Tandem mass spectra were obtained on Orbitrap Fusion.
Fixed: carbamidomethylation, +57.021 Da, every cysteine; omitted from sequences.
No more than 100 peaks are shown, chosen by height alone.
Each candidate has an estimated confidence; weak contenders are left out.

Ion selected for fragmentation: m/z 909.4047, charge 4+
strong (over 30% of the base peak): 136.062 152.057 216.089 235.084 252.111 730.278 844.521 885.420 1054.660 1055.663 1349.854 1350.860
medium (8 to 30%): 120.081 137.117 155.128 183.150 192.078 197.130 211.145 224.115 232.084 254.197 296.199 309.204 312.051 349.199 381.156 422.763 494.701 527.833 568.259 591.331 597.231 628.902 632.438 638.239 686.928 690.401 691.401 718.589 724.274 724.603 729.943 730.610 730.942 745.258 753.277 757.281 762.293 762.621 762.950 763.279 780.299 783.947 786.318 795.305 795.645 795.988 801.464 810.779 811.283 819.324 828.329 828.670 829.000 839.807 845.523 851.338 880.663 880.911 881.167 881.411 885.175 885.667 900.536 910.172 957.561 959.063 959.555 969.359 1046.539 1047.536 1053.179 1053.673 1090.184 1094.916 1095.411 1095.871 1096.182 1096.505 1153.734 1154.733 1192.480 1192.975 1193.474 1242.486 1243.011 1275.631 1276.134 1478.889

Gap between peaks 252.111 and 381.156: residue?
Delta = 129.045; match: glutamate (E) (residue mass 129.043).

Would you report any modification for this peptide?
Yes, phosphorylation on S8, a heavy SILAC label on K29 and a heavy SILAC label on K33.

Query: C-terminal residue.
Residue: lysine (K).

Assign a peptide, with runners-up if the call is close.
NHETDGGS(+79.97)AHGDDDDDGPHFEPVVPLPDK(+8.01)IEVK(+8.01) 0.95

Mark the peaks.
y1: 155.128
y2: 254.197
y5: 632.438
y7: 844.521
y7^2: 422.763
y9: 1054.660
y9^2: 527.833
y10: 1153.734
y12: 1349.854
y13: 1478.889
y17^2: 959.063
y32^4: 880.911
b2: 252.111
b3: 381.156
b5: 597.231
y1-H2O: 137.117
b2-NH3: 235.084
b8-H3PO4: 780.299
b9-H3PO4: 851.338
b10-H3PO4^2: 494.701
b13-H3PO4^2: 638.239
b15-H3PO4^2: 753.277
b16-H3PO4^2: 810.779
b23-H3PO4^2: 1192.480
a2: 224.115
int. PL-CO: 183.150
int. PV: 197.130
int. PL: 211.145
int. PVV: 296.199
int. PDK(+8.01): 349.199
int. PDK(+8.01)IE: 591.331
int. PDK(+8.01)IEV: 690.401
Imm-F: 120.081
int. PDK(+8.01)IEV iso1: 691.401
b16-H3PO4^2 iso1: 811.283
y7 iso1: 845.523
y32^4 iso1: 881.167
y32^4 iso2: 881.411
y17^2 iso1: 959.555
y9 iso1: 1055.663
y10 iso1: 1154.733
b23-H3PO4^2 iso1: 1192.975
b23-H3PO4^2 iso2: 1193.474
y12 iso1: 1350.860